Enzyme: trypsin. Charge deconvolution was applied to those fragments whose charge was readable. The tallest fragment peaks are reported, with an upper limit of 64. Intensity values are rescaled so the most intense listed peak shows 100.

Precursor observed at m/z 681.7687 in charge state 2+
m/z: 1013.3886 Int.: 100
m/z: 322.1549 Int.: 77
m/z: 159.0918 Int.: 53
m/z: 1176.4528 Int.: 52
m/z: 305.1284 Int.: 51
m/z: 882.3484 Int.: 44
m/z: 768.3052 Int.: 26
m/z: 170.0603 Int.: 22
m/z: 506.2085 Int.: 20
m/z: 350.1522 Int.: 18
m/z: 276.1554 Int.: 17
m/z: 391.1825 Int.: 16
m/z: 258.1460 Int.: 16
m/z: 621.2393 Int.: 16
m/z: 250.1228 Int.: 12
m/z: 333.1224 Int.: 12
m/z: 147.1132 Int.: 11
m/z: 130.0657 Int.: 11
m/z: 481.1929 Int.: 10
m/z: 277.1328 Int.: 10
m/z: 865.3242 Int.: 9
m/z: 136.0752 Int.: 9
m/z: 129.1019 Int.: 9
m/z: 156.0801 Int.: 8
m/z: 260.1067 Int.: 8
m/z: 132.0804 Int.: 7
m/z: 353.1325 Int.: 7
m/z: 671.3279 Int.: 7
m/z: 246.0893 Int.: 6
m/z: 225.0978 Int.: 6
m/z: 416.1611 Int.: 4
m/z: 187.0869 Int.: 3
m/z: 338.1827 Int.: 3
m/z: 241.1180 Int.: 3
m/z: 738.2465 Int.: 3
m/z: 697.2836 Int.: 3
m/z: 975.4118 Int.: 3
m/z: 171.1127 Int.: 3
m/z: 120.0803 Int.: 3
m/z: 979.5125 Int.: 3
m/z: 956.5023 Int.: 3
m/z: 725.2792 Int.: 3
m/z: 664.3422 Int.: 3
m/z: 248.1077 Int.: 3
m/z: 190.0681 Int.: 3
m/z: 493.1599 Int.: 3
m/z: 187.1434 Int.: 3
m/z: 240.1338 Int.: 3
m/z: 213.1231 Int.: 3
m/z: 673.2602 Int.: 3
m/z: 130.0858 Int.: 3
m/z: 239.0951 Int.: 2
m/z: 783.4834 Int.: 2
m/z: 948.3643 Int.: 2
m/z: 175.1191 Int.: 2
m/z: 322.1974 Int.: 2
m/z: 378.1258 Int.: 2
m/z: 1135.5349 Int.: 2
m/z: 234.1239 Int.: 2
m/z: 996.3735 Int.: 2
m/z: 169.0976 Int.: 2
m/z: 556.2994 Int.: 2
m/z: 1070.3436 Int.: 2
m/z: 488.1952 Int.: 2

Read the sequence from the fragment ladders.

Neutral precursor mass: 1361.523 Da, from m/z 681.7687 at charge 2+.

y series, reading in from the C-terminus, initial value water plus a proton (19.018):
y1 147.1132: +128.0954 = K
y2 276.1554: +129.0422 = E
y3 391.1825: +115.0271 = D
y4 506.2085: +115.0260 = D
y5 621.2393: +115.0308 = D
y6 768.3052: +147.0659 = F
y7 882.3484: +114.0432 = N
y8 1013.3886: +131.0402 = M
y9 1176.4528: +163.0642 = Y
MH+ - last y ion: 186.08 = W

For the b series, read from the N-terminus and start from a proton (1.007):
b2 350.1522: +349.1449 = a gap consistent with W + Y
b3 481.1929: +131.0407 = M

WYMNFDDDEK, calculated mass 1361.523 Da, is the peptide that was matched.

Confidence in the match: 99%
Fragment matches: 120.0803 imm(F), 129.1019 y1-H2O, 130.0858 y1-NH3, 136.0752 imm(Y), 147.1132 y1, 159.0918 imm(W), 246.0893 int. MN, 258.1460 y2-H2O, 276.1554 y2, 322.1549 a2, 350.1522 b2, 391.1825 y3, 481.1929 b3, 488.1952 y4-H2O, 493.1599 int. FDDD, 506.2085 y4, 621.2393 y5, 673.2602 precursor-NH3 2+, 725.2792 b5-NH3, 768.3052 y6, 865.3242 y7-NH3, 882.3484 y7, 1013.3886 y8, 1176.4528 y9